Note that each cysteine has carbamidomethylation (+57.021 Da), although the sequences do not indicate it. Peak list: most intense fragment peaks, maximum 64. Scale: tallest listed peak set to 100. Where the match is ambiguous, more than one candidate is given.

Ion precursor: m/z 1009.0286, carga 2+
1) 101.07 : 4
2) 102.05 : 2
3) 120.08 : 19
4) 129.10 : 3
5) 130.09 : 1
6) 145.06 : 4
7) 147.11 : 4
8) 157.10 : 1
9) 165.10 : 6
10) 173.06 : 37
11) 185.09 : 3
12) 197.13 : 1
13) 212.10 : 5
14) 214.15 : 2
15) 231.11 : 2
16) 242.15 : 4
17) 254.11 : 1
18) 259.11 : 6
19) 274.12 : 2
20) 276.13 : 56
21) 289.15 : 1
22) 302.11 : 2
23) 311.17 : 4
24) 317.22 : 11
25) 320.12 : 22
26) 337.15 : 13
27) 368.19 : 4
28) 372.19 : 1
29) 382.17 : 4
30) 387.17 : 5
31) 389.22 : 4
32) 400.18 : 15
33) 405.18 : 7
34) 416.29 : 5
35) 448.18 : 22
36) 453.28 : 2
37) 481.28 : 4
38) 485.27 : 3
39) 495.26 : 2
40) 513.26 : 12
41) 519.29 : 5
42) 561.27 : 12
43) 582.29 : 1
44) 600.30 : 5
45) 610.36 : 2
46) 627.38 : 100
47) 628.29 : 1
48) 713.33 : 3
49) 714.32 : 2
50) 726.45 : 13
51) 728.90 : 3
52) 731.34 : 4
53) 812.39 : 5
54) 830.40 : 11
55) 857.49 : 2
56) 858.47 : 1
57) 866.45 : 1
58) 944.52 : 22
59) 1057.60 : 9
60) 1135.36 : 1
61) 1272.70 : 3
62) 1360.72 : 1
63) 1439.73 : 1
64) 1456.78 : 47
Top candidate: (carb)-EFQLPSSQISMVPNVGLK
Estimated probability: 90%
Chemical formula: C89H145N23O28S; Error: +3.8 ppm; Share of listed intensity explained: 83%; Bond coverage: 13 of 17; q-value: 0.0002; Source protein: Bactericidal permeability-increasing protein (BPI, P17213); Species: Homo sapiens; Precursor neutral mass: 2016.043 Da; Order not fixed by the main ion series: P5-S6, S7-Q8, P13-N14, G16-L17
Peak annotations: 627.38 = y6 | 276.13 = internal FQ | 1456.78 = y14 | 173.06 = b1 | 320.12 = b2 | 944.52 = y9 | 448.18 = b3 | 120.08 = F immonium | 400.18 = internal PSSQ | 726.45 = y7 | 513.26 = internal PSSQI | 561.27 = b4 | 317.22 = y3 | 1057.60 = y10 | 212.10 = internal PN | 416.29 = y4 | 600.30 = internal PSSQIS | 147.11 = y1 | 368.19 = internal PNVG | 311.17 = internal VPN | 145.06 = a1 | 101.07 = Q immonium | 389.22 = internal FQL | 481.28 = internal PNVGL | 242.15 = internal QL | 185.09 = internal PS | 1272.70 = y12 | 129.10 = y1-H2O | 728.90 = y14++ | 102.05 = E immonium | 857.49 = y8 | 302.11 = b2-H2O | 214.15 = internal QL-CO | 130.09 = y1-NH3 | 157.10 = internal VG | 197.13 = internal VP

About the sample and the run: Species of origin: Homo sapiens. Experimental condition: strain: peripheral blood mononuclear cells; material: whole cell lysate; extract: affinity pull-down on immobilised UNC0965 (biotinylated UNC0638). Enzymatic digestion was performed using trypsin. Spectra were acquired on Q Exactive. Charge deconvolution was applied to those fragments whose charge was readable.